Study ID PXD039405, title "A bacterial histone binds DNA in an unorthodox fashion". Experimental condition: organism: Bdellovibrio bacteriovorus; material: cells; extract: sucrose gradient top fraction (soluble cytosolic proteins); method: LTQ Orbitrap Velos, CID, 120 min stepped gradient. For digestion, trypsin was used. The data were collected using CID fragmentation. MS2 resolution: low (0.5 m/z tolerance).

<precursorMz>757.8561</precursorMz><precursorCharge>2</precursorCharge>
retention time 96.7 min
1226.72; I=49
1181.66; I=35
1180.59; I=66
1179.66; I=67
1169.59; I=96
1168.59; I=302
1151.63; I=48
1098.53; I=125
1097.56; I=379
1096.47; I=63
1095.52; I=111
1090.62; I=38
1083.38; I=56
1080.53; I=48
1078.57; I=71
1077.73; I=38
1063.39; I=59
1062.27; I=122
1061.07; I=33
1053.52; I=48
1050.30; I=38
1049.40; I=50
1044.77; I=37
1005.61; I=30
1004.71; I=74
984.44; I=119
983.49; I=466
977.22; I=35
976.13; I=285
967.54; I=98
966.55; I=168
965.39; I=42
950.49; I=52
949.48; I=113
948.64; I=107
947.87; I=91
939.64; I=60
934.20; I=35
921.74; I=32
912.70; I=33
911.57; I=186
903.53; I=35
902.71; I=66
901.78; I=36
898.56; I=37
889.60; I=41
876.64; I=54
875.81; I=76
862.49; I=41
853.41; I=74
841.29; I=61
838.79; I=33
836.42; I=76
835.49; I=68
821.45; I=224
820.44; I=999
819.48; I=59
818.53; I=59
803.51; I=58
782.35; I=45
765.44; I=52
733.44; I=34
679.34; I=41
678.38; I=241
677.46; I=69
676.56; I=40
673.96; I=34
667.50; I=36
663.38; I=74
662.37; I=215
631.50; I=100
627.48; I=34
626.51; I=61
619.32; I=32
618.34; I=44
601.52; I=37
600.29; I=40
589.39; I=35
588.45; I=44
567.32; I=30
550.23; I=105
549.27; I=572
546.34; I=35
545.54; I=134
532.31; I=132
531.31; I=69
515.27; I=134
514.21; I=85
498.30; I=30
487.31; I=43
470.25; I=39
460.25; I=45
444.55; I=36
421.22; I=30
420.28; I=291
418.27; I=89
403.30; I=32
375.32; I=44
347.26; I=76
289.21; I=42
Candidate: AFQANYSALEMNR
How sure: 70%
Runners-up: AFQANYSAIEMNR (25%)
Leucine and isoleucine cannot be told apart here.
Ions assigned, taking the likeliest candidate: 289.21 [y2] | 420.28 [y3] | 549.27 [y4] | 662.37 [y5] | 733.44 [y6] | 820.44 [y7] | 983.49 [y8] | 1097.56 [y9] | 1168.59 [y10] | 347.26 [b3] | 418.27 [b4] | 532.31 [b5] | 782.35 [b7] | 853.41 [b8] | 966.55 [b9] | 1095.52 [b10] | 1226.72 [b11] | 531.31 [y4-H2O] | 1080.53 [y9-NH3] | 514.21 [b5-H2O] | 515.27 [b5-NH3] | 678.38 [b6-NH3] | 765.44 [b7-NH3] | 835.49 [b8-H2O] | 836.42 [b8-NH3] | 949.48 [b9-NH3] | 1078.57 [b10-NH3] | 421.22 [y3 isotope] | 550.23 [y4 isotope] | 663.38 [y5 isotope] | 679.34 [b6-NH3 isotope] | 821.45 [y7 isotope] | 950.49 [b9-NH3 isotope] | 967.54 [b9 isotope] | 984.44 [y8 isotope] | 1096.47 [b10 isotope] | 1098.53 [y9 isotope] | 1169.59 [y10 isotope]